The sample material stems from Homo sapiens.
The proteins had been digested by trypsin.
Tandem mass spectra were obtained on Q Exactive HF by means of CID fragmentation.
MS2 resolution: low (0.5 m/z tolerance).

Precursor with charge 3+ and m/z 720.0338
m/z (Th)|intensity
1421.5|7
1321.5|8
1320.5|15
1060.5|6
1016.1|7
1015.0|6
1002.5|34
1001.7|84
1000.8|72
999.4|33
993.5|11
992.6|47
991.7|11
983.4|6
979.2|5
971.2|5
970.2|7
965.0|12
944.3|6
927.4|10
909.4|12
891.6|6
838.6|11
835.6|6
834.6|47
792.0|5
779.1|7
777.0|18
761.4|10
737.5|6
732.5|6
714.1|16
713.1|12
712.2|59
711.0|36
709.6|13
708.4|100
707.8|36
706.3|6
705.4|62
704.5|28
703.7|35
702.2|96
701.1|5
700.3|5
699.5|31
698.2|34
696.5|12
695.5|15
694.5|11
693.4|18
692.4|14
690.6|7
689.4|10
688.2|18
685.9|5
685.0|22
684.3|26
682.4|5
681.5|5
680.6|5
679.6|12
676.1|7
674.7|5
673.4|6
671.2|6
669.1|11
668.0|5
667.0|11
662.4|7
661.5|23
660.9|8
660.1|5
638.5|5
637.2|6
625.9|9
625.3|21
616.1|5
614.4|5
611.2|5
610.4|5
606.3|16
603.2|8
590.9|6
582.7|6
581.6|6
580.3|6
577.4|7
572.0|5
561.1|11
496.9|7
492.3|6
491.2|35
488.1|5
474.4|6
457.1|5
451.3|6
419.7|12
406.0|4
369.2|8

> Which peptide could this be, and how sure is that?
(tmtpro)-K(tmtpro)TPGAGESSEDNSDR, 0.99

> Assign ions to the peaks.
491.2	y4
606.3	y5
909.4	y8
1320.5	y13
660.9	y13++
1421.5	y14
737.5	b1
369.2	b1++
838.6	b2
419.7	b2++
561.1	b6++
625.3	b7++
669.1	b8++
712.2	b9++
777.0	b10++
834.6	b11++
603.2	y12-H2O++
703.7	b9-H2O++
992.6	b4 or b14++
714.1	precursor-H2O+++
492.3	y4 iso1
1321.5	y13 iso1

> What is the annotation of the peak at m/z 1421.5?
It is y14 at m/z 1421.5: the last 14 residues (TPGAGESSEDNSDR), charge 1+.

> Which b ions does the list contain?
b1, b2, b6, b7, b8, b9, b10 and b11.

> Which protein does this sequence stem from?
Sorting nexin-29 (SNX29, Q8TEQ0), residues 284 to 298.